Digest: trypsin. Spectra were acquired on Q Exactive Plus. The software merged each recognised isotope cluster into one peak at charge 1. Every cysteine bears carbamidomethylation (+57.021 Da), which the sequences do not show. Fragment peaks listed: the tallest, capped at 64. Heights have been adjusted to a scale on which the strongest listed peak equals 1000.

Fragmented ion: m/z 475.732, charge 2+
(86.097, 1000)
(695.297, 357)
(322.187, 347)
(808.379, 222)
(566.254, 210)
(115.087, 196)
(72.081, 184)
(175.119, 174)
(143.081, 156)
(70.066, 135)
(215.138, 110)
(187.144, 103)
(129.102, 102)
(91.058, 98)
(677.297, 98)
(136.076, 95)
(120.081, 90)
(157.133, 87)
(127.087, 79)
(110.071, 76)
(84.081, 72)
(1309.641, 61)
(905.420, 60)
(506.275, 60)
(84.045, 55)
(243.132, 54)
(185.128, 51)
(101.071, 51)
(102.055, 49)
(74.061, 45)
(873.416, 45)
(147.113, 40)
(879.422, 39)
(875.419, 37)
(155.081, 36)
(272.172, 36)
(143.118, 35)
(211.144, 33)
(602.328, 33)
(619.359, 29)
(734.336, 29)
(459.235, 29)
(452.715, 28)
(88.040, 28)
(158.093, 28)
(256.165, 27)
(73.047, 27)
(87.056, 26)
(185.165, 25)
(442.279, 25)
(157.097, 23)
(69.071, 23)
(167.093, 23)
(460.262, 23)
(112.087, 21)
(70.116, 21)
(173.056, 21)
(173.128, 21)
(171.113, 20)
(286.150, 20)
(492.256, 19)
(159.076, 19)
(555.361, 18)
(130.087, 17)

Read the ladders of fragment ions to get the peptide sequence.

Charge 2+ and m/z 475.732 put the neutral mass of the precursor at 949.449 Da.

y ions in order from the C-terminus, measured from water plus a proton (19.018):
y1 175.119: +156.101 = R
y2 322.187: +147.068 = F
y4 566.254: +244.067 = perhaps D + E (order unknown)
y5 695.297: +129.043 = E
y6 808.379: +113.082 = L/I
y7 879.422: +71.043 = A
Taking the last y ion from MH+ leaves 71.03 = A

From a start of one proton (1.007), the b ions read from the N-terminal end:
b2 143.081: +142.074 = perhaps A + A
b3 256.165: +113.084 = L/I

What the steps support is AALE[244.067 Da]FR; they leave the rest open. Each L may be isoleucine.

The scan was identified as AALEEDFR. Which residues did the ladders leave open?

ED weighs 244.070, for the gap of 244.067.
The peptide's calculated mass is 949.451 Da.

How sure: 99%
Annotation: 84.045 imm E-H2O | 86.097 imm L/I | 88.040 imm D | 102.055 imm E | 112.087 imm R-NH3 | 115.087 a2 | 120.081 imm F | 143.081 b2 | 157.133 int. AL-CO | 158.093 y1-NH3 | 175.119 y1 | 185.128 int. AL | 215.138 int. LE-CO | 243.132 int. LE | 256.165 b3 | 322.187 y2 | 566.254 y4 | 695.297 y5 | 808.379 y6 | 879.422 y7